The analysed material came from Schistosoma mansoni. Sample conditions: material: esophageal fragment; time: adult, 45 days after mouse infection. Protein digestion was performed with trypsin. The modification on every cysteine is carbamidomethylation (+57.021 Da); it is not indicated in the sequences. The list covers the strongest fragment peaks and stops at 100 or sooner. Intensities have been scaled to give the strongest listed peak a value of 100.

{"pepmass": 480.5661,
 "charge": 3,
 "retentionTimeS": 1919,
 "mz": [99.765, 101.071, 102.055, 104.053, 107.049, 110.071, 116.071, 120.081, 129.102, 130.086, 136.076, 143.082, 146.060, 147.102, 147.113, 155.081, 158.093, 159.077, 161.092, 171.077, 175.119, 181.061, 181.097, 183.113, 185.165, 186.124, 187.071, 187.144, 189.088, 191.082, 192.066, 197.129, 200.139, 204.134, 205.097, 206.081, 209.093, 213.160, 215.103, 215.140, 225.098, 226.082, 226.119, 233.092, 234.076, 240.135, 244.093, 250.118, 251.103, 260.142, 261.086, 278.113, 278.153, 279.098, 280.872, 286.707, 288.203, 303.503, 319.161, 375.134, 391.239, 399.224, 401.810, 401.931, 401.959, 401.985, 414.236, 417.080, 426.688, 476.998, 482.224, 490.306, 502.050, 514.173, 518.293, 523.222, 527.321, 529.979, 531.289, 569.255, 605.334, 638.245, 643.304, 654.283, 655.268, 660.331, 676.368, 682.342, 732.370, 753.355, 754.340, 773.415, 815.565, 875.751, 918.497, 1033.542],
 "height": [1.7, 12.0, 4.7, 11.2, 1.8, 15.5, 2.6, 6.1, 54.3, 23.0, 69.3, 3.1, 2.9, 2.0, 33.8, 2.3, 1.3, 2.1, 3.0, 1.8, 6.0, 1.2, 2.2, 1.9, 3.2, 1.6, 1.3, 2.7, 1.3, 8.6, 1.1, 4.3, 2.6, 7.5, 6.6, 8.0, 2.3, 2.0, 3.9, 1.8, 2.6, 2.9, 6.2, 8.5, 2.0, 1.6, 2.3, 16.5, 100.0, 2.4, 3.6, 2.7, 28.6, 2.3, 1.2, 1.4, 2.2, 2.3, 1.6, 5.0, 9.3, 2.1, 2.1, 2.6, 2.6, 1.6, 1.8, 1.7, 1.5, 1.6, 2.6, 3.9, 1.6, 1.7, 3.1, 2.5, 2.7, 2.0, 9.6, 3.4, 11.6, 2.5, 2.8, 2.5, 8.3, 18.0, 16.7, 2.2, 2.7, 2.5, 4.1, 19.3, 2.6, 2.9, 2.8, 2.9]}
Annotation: Imm-Q at 101.071, Imm-M at 104.053, y1-H2O at 129.102, y1-NH3 at 130.086, Imm-Y at 136.076, y1 at 147.113, int AD-CO at 159.077, int VI-CO at 185.165, int AD at 187.071, int KA at 200.139, int VI at 213.160, int DV at 215.103, int QD at 244.093, a2 at 251.103, y2-H2O at 260.142, b2-H2O at 261.086, y2 at 278.153, b2 at 279.098, y3 at 391.239, int ADVI at 399.224, int KADV at 414.236, y4 at 490.306, y5 at 605.334, y6 at 676.368, y8 at 918.497, y9 at 1033.542
Peptide call: DYQDNKADVIMK
Chance of being right: 0.99
Molecular formula: C61H98N16O22S
Monoisotopic mass: 1438.6762 Da
Backbone bonds with an ion: 9 of 11
Protein match: Eukaryotic translation initiation factor 4C (G4VMA1)
Location: 83-94
Protein's organism: Schistosoma mansoni